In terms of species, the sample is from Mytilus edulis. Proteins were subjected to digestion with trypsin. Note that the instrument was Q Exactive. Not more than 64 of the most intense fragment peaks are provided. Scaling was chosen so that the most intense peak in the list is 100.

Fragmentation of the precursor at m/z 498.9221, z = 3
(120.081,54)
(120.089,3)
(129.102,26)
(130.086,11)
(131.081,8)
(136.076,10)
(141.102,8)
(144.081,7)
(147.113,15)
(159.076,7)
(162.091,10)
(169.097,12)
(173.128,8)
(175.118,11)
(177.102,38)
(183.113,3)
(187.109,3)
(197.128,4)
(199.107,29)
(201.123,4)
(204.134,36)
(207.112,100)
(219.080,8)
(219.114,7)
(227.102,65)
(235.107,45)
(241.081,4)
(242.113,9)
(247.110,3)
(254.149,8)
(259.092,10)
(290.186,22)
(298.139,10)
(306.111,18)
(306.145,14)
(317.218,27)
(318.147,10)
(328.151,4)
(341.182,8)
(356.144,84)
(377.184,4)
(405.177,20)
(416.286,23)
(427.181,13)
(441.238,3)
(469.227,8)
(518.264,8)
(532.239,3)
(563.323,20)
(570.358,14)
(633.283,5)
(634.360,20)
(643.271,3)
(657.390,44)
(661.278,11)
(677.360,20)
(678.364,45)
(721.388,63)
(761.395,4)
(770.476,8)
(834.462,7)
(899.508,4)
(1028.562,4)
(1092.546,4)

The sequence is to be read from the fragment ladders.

A precursor at m/z 498.9221 with charge 3+ means a neutral mass of 1493.744 Da.

The y-ion series, read from the C-terminus, with a start of 19.018 (water plus a proton):
y1 147.113: +128.095 = K
y2 204.134: +57.021 = G
y3 317.218: +113.084 = L/I
y4 416.286: +99.068 = V
y5 563.323: +147.037 = M(+15.99)
y6 634.360: +71.037 = A
y7 721.388: +87.028 = S
How far from the last y ion to MH+? 773.36 = a gap that this step does not resolve

Reading from the N-terminal end, the b series starts at a proton (1.007):
b2 235.107: +234.100 = a gap that may be A + Y, or F + S, or H + P (this step gives no order)
b3 306.145: +71.038 = A
b5 532.239: +226.094 = a gap that may be E + P (this step gives no order)
b6 661.278: +129.039 = E

Joining the ladders at b 661.278 and y 721.388: 113.09 = L/I

Partial sequence: <234.100>A<226.094>ELSAM[+15.9949]VLGK. Any L could be I.

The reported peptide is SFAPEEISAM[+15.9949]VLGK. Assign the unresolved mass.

- SF: calculated 234.100, observed 234.100
- PE: calculated 226.095, observed 226.094
Total: 1493.744 Da calculated, 1493.744 Da from the precursor.

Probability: 99%
Fragment annotation:
120.081 → F immonium
129.102 → y1-H2O
130.086 → y1-NH3
131.081 → SA-CO internal
141.102 → AP-CO internal
147.113 → y1
159.076 → SA internal
169.097 → AP internal
173.128 → IS-CO internal
183.113 → IS-H2O internal
187.109 → y2-NH3
199.107 → PE-CO internal
201.123 → IS internal
204.134 → y2
207.112 → a2
219.080 → AM[+15.9949] internal
219.114 → FA internal
227.102 → PE internal
235.107 → b2
241.081 → EE-H2O internal
247.110 → M[+15.9949]V internal
259.092 → EE internal
298.139 → APE internal
306.111 → SAM[+15.9949] internal
306.145 → b3
317.218 → y3
318.147 → AM[+15.9949]V internal
356.144 → PEE internal
405.177 → SAM[+15.9949]V internal
416.286 → y4
427.181 → APEE internal
469.227 → PEEI internal
532.239 → b5
563.323 → y5
570.358 → y6-CH4SO
633.283 → a6
634.360 → y6
643.271 → b6-H2O
657.390 → y7-CH4SO
661.278 → b6
721.388 → y7
770.476 → y8-CH4SO
1028.562 → y10-CH4SO